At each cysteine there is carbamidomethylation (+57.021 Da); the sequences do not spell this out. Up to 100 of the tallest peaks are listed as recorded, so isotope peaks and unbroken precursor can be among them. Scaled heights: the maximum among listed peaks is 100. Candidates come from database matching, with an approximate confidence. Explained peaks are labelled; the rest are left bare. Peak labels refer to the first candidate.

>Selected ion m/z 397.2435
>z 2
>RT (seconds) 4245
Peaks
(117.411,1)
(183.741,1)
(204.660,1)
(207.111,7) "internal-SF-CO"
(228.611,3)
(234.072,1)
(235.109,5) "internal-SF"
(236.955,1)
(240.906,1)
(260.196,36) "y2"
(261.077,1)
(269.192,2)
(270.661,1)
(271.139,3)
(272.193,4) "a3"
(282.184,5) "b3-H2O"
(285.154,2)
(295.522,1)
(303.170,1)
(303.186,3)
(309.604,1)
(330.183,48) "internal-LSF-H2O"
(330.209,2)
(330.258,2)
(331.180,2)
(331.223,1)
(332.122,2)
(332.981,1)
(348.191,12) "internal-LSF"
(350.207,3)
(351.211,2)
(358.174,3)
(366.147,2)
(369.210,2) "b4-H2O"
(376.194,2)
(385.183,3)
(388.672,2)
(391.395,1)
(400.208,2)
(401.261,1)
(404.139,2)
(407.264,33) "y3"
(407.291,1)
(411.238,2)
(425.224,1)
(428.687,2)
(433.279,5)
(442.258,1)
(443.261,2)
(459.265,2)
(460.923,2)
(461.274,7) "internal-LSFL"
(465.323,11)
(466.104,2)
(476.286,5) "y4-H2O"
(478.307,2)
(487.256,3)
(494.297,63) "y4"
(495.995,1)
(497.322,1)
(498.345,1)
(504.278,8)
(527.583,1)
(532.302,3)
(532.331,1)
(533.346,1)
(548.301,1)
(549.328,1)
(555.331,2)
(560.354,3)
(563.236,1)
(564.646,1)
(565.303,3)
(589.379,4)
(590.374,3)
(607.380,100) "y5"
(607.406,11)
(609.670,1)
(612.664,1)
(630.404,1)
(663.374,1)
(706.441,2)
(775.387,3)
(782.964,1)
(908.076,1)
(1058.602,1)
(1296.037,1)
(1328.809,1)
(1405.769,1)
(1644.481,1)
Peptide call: SVLSFLK
Assignment confidence: 0.50
Alternatives: SVLSFIK 0.50
Measured neutral mass: 792.472 Da

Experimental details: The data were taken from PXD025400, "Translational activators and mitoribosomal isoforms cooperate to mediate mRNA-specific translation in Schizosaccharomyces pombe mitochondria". The analysed material came from Schizosaccharomyces pombe 927. Experimental condition: material: mitochondria; extract: anti-cMyc immunoprecipitate. The proteins had been digested by trypsin. Instrument = timsTOF Pro.